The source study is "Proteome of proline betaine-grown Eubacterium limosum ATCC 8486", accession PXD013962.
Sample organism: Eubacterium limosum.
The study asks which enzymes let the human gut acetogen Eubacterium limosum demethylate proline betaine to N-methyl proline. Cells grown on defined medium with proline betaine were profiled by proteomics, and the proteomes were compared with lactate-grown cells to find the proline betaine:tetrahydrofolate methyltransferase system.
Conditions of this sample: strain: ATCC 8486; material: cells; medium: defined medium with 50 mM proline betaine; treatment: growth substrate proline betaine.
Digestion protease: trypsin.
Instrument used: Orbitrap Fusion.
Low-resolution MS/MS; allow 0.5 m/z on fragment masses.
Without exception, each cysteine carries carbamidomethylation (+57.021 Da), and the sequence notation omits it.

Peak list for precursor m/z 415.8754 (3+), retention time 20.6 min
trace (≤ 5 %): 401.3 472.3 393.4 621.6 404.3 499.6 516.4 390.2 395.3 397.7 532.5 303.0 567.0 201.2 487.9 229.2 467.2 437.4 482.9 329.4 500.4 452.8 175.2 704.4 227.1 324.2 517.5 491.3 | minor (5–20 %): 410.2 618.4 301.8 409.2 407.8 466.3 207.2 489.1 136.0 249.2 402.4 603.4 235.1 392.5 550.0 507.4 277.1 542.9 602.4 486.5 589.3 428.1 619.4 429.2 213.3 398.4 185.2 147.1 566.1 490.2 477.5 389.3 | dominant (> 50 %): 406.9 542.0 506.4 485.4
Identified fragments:
y1 +K 147.1
y3 +IE 389.3
y5 +AE 589.3
y6 +D 704.4
y7++ +L 409.2
y9++ +GH 506.4
y10++ +A 542.0
b2 +YA 235.1
b9++ 485.4
b10++ +E 550.0
a2 207.2
p-H2O+++ 410.2
imm(Y) 136.0
Match: YAGHLDAEIEK
Estimated confidence: 0.99
Close rivals: none in contention
Mods: none; Chemical formula: C55H84N14O19; Theoretical neutral mass: 1244.6037 Da; Share of listed intensity explained: 45%; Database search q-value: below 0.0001; Observed mass: 1244.604 Da; Order not fixed by the main ion series: G3-H4, A7-E8